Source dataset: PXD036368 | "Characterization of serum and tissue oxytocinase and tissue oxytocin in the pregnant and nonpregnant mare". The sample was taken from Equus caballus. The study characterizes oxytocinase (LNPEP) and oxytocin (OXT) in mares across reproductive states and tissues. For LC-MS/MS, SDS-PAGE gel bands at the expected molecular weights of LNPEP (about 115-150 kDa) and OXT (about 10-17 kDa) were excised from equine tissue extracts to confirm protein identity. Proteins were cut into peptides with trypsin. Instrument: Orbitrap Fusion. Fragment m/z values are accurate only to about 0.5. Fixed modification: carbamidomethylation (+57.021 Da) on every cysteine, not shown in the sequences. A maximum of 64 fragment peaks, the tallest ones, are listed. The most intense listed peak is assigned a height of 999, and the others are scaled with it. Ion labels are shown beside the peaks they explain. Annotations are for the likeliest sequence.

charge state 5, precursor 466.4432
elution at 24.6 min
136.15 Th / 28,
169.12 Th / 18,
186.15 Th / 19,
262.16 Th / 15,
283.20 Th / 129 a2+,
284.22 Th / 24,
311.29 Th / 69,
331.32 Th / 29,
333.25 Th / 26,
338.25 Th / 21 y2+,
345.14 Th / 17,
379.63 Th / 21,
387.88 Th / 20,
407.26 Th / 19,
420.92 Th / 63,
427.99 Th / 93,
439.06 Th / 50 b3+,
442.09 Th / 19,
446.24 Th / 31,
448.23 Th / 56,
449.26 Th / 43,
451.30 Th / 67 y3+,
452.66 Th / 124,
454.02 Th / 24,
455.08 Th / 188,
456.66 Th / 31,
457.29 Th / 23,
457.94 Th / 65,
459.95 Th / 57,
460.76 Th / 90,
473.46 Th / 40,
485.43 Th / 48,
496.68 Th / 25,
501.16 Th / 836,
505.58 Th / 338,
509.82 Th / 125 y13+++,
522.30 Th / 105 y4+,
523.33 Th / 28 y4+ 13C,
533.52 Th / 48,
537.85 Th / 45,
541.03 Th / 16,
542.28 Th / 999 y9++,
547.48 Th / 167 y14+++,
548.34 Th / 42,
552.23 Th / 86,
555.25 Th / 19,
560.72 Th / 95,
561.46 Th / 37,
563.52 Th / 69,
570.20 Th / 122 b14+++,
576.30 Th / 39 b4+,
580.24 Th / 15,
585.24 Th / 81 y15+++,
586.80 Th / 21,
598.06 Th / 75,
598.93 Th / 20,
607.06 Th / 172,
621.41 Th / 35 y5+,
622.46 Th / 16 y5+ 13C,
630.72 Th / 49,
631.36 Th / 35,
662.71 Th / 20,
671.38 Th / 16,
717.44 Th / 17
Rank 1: YFQHLLGKQEDNPHVALYR, confident, 99%
Molecular formula: C107H158N30O29
Calculated mass: 2327.1811 Da
Mass error: -0.6 ppm
Bond coverage: 9 of 18
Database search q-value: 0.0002
Organism: Equus caballus